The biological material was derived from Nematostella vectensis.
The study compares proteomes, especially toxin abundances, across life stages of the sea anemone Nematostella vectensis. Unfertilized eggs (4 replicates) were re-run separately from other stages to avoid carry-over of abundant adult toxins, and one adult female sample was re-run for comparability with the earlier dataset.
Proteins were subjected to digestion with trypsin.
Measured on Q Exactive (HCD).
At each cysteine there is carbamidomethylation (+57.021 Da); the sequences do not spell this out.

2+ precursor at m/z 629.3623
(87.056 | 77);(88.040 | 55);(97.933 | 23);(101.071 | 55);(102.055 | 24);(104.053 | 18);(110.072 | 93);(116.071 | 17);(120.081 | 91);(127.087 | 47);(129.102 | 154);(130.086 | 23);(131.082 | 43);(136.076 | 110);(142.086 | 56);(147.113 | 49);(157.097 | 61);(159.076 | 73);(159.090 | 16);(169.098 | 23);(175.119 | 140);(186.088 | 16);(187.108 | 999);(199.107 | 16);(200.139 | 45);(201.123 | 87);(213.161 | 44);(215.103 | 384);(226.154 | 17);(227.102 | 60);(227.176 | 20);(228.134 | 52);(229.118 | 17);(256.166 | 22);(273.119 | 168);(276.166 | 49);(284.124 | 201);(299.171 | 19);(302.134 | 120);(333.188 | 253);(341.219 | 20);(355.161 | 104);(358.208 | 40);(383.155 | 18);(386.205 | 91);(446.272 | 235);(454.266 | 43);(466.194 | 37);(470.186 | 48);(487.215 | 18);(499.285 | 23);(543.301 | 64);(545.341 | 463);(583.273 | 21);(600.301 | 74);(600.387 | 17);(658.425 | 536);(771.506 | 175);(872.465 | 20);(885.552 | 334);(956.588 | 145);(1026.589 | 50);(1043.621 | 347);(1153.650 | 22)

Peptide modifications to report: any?
None to report.

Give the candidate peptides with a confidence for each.
DVSANLIVLGTR
How sure: confident

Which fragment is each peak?
immonium N = 87.06, a1 = 88.04, internal SA-CO = 131.08, internal SA = 159.08, y1 = 175.12, internal AN = 186.09, a2 = 187.11, internal NL-CO = 200.14, internal IV = 213.16, b2 = 215.10, internal LI = 227.18, internal NL = 228.13, internal SAN = 273.12, y2 = 276.17, b3-H2O = 284.12, internal ANL = 299.17, b3 = 302.13, y3 = 333.19, internal NLI = 341.22, b4-H2O = 355.16, internal SANL = 386.21, y4 = 446.27, b5-NH3 = 470.19, b5 = 487.22, y5 = 545.34, b6-NH3 = 583.27, b6 = 600.30, y6 = 658.43, y7 = 771.51, y8 = 885.55, y9 = 956.59, y10-NH3 = 1026.59, y10 = 1043.62

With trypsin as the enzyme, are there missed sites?
No missed cleavages.